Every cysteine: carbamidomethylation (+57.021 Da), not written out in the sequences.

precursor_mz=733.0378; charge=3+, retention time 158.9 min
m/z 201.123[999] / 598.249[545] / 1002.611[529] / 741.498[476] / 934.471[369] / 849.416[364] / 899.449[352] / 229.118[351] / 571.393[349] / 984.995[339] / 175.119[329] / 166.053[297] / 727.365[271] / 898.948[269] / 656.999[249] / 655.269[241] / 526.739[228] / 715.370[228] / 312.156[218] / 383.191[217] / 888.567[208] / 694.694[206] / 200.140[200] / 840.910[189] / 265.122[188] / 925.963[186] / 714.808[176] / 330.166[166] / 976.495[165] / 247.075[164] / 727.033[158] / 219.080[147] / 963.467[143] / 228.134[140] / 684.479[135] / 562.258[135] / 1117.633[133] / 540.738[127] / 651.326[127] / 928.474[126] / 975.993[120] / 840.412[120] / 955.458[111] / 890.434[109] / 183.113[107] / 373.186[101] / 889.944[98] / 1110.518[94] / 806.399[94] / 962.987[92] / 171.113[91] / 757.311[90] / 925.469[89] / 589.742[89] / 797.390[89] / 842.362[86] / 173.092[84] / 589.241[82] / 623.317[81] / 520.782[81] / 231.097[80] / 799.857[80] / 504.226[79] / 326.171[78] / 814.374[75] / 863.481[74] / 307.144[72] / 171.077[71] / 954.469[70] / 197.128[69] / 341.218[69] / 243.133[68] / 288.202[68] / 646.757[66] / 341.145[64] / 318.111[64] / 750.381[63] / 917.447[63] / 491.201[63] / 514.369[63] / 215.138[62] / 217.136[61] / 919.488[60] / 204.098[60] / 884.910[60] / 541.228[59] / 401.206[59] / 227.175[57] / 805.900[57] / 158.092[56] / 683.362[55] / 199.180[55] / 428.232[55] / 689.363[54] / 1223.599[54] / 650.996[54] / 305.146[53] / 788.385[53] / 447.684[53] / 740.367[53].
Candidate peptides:
1) DLTAVSNNAGVDNFGLGLLLR, carrying a potassium ion in place of a proton (+37.956 Da) at an undetermined site (highly likely)
Protein: Succinyl-CoA:3-ketoacid coenzyme A transferase 1, mitochondrial (Oxct1, Q9D0K2) | Location: 84-104
Marked peaks: 158.092: y1-NH3 | 171.113: internal AV | 173.092: internal TA | 175.119: y1 | 197.128: internal LT-H2O | 199.180: internal LL-CO | 201.123: a2 | 215.138: internal LT | 227.175: internal LL | 228.134: internal AGV | 229.118: b2 | 288.202: y2 | 312.156: b3-H2O | 330.166: b3 | 341.218: internal GLGL | 383.191: b4-H2O | 401.206: b4 | 514.369: y4 | 571.393: y5 | 623.317: y18+++ | 656.999: y19+++ | 683.362: y13-NH3++ | 684.479: y6 | 694.694: y20+++ | 727.033: p-H2O+++ | 727.365: p-NH3+++ | 740.367: y14-NH3++ | 741.498: y7 | 797.390: b8-H2O | 805.900: y15++ | 806.399: y15++ iso1 | 840.412: y16-H2O++ | 840.910: y16-NH3++ | 849.416: y16++ | 888.567: y8 | 889.944: y17-H2O++ | 890.434: y17-NH3++ | 898.948: y17++ | 899.449: y17++ iso1 | 925.469: y18-H2O++ | 925.963: y18-NH3++ | 934.471: y18++ | 975.993: y19-H2O++ | 976.495: y19-NH3++ | 984.995: y19++ | 1002.611: y9

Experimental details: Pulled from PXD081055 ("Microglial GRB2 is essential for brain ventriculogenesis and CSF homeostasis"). The sample comes from Mus musculus. Sample details: material: whole brain; genotype: microglia-specific Grb2 knockout (Cx3cr1-Cre Grb2 fl/fl); health: hydrocephalus. Proteins were cut into peptides with trypsin. Instrument: Q Exactive Plus; fragmentation: HCD.